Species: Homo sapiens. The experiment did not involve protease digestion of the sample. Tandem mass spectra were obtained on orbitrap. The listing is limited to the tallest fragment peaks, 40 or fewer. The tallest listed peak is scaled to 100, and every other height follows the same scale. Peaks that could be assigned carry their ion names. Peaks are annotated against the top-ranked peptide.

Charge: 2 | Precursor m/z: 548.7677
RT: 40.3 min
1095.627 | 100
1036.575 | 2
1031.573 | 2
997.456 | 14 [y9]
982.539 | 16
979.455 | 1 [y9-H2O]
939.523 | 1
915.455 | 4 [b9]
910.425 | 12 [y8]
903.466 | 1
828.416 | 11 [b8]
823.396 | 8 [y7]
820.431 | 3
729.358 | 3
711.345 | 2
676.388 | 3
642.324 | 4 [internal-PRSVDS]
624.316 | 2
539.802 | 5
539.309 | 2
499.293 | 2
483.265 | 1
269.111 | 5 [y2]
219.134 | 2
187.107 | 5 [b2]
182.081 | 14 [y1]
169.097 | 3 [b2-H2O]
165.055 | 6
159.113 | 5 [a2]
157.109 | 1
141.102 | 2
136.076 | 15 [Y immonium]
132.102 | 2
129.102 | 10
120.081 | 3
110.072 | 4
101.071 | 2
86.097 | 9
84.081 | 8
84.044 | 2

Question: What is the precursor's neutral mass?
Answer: Mass (neutral) 1095.521 Da, computed as (m/z − 1.00728) × 2.

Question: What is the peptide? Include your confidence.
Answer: VSSPRSVDSY [98%]